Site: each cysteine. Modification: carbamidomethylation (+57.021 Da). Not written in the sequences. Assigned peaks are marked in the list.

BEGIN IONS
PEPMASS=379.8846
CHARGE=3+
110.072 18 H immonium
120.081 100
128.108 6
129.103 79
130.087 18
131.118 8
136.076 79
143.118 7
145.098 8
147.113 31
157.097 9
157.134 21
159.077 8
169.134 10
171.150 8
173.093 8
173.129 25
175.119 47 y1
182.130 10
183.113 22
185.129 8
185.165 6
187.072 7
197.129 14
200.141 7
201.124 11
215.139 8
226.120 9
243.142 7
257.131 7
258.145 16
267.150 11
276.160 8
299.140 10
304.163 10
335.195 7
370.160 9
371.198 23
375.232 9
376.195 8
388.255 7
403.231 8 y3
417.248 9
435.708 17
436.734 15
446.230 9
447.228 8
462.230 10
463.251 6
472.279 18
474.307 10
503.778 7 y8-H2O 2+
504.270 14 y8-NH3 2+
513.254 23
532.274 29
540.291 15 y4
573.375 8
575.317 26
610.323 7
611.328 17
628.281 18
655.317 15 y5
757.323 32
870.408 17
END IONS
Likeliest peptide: IQLKDHIDR
ID confidence: fairly confident
Modifications: none; Elemental formula: C49H84N16O15; Calculated mass: 1136.6302 Da; Cleavages seen: 4 of 8; Precursor neutral mass: 1136.632 Da; Residues whose order the peaks leave open: I1-K4, I7-D8

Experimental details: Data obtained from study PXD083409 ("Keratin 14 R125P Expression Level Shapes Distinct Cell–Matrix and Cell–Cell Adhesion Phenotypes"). Species of origin: Homo sapiens. Experimental condition: material: integrin adhesion complexes from keratinocytes; time: 72 h culture; extract: DTBP-crosslinked integrin adhesion complex isolation, in-gel trypsin digestion. Enzymatic digestion was performed using trypsin. Data acquired on Q Exactive HF.